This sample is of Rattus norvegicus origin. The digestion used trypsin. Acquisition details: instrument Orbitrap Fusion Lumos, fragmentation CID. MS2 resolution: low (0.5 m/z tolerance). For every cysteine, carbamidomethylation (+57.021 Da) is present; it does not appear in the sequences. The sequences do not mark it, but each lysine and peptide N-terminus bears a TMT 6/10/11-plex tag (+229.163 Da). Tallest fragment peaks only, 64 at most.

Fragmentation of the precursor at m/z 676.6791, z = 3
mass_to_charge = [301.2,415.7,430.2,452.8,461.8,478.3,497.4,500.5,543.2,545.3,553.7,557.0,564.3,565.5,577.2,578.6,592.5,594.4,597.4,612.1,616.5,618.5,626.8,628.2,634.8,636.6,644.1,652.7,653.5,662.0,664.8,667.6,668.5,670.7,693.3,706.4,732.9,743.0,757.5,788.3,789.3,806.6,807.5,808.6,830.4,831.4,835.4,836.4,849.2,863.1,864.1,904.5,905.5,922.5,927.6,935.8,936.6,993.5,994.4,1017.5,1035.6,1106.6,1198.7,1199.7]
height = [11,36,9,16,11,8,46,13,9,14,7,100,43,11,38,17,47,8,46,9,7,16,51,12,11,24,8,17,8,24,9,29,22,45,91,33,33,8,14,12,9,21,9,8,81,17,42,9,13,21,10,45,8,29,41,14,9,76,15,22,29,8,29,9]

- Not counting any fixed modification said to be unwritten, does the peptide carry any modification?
  Nope.

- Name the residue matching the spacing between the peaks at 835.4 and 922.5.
  The gap is 87.1, which matches serine (S), residue mass 87.0.

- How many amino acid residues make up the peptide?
  A total of 14 residues.

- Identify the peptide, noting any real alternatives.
  TFVEESIYHEFLER [secure]

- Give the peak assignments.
  y4+	564.3
y5+	693.3
y6+	830.4
y6++	415.7
y7+	993.5
y7++	497.4
y8+	1106.6
y8++	553.7
y9++	597.4
y10++	662.0
b2+	478.3
b3+	577.2
b4+	706.4
b5+	835.4
b6+	922.5
b7+	1035.6
b8+	1198.7
b10++	732.9
b11++	806.6
b12++	863.1
b13++	927.6
b6-H2O+	904.5
b7-H2O+	1017.5
parent-H2O+++	670.7
y4+ isotope	565.5
y6+ isotope	831.4
b5+ isotope	836.4
b6-H2O+ isotope	905.5
y7+ isotope	994.4
b8+ isotope	1199.7

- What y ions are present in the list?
  y4, y5, y6, y7, y8, y9 and y10.

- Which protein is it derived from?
  Aldehyde dehydrogenase X, mitochondrial (Aldh1b1, Q66HF8), residues 327 to 340.